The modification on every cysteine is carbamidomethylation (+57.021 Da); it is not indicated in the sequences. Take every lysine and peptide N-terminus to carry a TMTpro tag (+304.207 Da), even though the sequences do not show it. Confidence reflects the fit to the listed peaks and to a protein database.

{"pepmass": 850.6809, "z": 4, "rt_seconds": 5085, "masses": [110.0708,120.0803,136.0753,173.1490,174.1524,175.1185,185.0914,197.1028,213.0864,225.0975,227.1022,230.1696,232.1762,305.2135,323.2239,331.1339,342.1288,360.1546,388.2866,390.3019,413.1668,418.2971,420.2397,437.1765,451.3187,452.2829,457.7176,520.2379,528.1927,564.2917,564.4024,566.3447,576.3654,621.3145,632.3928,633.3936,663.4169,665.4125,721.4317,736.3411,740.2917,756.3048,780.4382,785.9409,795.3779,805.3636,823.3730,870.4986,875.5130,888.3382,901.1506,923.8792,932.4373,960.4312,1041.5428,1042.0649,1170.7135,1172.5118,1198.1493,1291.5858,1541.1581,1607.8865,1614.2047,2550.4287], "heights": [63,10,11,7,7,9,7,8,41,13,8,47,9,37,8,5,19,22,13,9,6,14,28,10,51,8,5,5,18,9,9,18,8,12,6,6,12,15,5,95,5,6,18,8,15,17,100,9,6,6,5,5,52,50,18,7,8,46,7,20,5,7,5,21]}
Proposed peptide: DGSGDSHPDFPEDADIDLKDVDK
Reliability: almost certain, 99%
Modifications: only the fixed ones
Molecular formula: C128[13C]21H230N30[15N]6O53
Monoisotopic mass: 3398.6936 Da
Error: +0.3 ppm
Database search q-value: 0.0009
From protein: Peptidyl-prolyl cis-trans isomerase D (Ppid, Q9CR16)
Protein positions: 196-218
Neutral mass: 3398.694 Da
Assigned peaks: 110.07: H immonium | 120.08: F immonium | 185.09: internal PD-CO | 197.10: internal SH-CO | 213.09: internal PD | 225.10: internal SH | 227.10: internal PE | 305.21: cleaved tag | 342.13: internal PED | 360.15: internal PDF | 413.17: internal PEDA | 420.24: b1 | 437.18: internal DSHP | 451.32: y1 | 520.24: b8-H2O++ | 528.19: internal PEDAD | 564.29: b3 | 566.34: y2 | 621.31: b4 | 663.42: y6++ | 665.41: y3 | 736.34: b5 | 780.44: y4 | 795.38: a6 | 805.36: b6-H2O | 823.37: b6 | 870.50: y10++ | 923.88: b15++ | 932.44: a7 | 960.43: b7 | 1172.51: b9

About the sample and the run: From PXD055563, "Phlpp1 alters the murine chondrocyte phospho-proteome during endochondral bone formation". The sample analysed here came from Mus musculus. The protease used was trypsin. Data were collected on Orbitrap Fusion Lumos.